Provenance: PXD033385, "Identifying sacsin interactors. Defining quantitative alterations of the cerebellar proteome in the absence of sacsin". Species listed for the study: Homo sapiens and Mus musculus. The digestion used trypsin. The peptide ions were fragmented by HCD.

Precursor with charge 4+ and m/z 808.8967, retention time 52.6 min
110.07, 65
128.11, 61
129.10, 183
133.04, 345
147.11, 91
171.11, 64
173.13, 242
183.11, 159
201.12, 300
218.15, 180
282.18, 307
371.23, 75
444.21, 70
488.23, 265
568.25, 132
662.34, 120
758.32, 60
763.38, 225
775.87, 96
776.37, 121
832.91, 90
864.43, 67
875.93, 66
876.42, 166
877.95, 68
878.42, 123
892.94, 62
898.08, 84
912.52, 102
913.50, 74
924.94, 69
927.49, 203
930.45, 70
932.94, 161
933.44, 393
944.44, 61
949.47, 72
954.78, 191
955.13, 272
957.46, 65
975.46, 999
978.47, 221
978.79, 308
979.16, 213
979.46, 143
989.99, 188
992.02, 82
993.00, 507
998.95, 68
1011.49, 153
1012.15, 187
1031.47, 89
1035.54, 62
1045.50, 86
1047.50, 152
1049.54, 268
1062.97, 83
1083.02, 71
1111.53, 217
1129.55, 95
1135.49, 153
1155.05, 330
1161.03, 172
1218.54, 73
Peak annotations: 147.11 -> y1 | 218.15 -> y2 | 662.34 -> y6 | 763.38 -> y7 | 878.42 -> y8 | 975.46 -> y9 | 488.23 -> y9++ | 1135.49 -> y10 | 568.25 -> y10++ | 998.95 -> y17++ | 1062.97 -> y18++ | 1161.03 -> y20++ | 1218.54 -> y21++ | 898.08 -> y24+++ | 954.78 -> y26+++ | 978.47 -> y27+++ | 1011.49 -> y28+++ | 201.12 -> b2 | 371.23 -> b4 | 912.52 -> b10 | 877.95 -> b17++ | 927.49 -> b18++ | 993.00 -> b19++ | 1049.54 -> b20++ | 1129.55 -> b21++ | 129.10 -> y1-H2O | 444.21 -> y4-H2O | 957.46 -> y9-H2O | 183.11 -> b2-H2O | 282.18 -> b3-H2O | 173.13 -> a2 | 171.11 -> VA internal | 133.04 -> imm C(cam)
Possible identities:
1. VTVAGLAGKDPVQC(+57.02)SRDVMIC(+57.02)PDTSLEDAK	99%
Modifications: carbamidomethylation on C14 and carbamidomethylation on C21
Elemental formula: C134H226N38O48S3
Error: +0.1 ppm
Explained intensity: 61%
Cleavages seen: 18 of 29
Protein's organism: Mus musculus
Neutral mass: 3231.558 Da
Order taken from the database: V1-T2, G5-L6, A7-K9, P11-V12, C14-D17, S25-D28